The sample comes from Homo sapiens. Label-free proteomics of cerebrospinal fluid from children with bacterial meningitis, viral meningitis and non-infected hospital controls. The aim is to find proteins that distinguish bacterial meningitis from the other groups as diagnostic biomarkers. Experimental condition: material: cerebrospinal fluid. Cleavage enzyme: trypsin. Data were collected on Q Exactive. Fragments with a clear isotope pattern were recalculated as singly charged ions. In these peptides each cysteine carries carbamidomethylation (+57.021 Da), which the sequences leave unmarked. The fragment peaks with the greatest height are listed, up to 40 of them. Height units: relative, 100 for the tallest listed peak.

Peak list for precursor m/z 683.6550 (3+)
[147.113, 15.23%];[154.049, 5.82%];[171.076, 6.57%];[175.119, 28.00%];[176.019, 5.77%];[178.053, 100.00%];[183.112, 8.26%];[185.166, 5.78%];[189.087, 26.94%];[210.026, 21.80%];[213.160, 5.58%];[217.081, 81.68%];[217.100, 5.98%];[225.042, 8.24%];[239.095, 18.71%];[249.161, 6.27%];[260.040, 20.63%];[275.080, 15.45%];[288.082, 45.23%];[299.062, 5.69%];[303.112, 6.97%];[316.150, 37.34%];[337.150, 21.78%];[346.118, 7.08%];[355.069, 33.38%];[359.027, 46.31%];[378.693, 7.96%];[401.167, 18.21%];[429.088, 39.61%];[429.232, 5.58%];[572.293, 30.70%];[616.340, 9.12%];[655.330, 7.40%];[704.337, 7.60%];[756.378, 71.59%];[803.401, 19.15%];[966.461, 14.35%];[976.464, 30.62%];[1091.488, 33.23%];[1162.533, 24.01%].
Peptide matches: {"SEVILNCAAN[Deamidated]GYPSPHYR": "99%"}
Chemical formula: C89H133N25O29S; Theoretical neutral mass: 2047.9422 Da; Error: +0.5 ppm; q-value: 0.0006; Protein match: Contactin-6 (CNTN6, Q9UQ52); Neutral mass: 2047.943 Da
Annotated peaks:
[147.113, 15.23%] unassigned;[154.049, 5.82%] unassigned;[171.076, 6.57%] unassigned;[175.119, 28.00%] y1;[176.019, 5.77%] unassigned;[178.053, 100.00%] unassigned;[183.112, 8.26%] unassigned;[185.166, 5.78%] internal-VI-28;[189.087, 26.94%] a2;[210.026, 21.80%] unassigned;[213.160, 5.58%] internal-VI;[217.081, 81.68%] b2;[217.100, 5.98%] unassigned;[225.042, 8.24%] unassigned;[239.095, 18.71%] unassigned;[249.161, 6.27%] unassigned;[260.040, 20.63%] unassigned;[275.080, 15.45%] internal-NC;[288.082, 45.23%] unassigned;[299.062, 5.69%] unassigned;[303.112, 6.97%] internal-CAA;[316.150, 37.34%] b3;[337.150, 21.78%] unassigned;[346.118, 7.08%] internal-NCA;[355.069, 33.38%] unassigned;[359.027, 46.31%] unassigned;[378.693, 7.96%] y6(2+);[401.167, 18.21%] unassigned;[429.088, 39.61%] unassigned;[429.232, 5.58%] b4;[572.293, 30.70%] y4;[616.340, 9.12%] unassigned;[655.330, 7.40%] unassigned;[704.337, 7.60%] unassigned;[756.378, 71.59%] y6;[803.401, 19.15%] unassigned;[966.461, 14.35%] unassigned;[976.464, 30.62%] y8;[1091.488, 33.23%] y9;[1162.533, 24.01%] y10.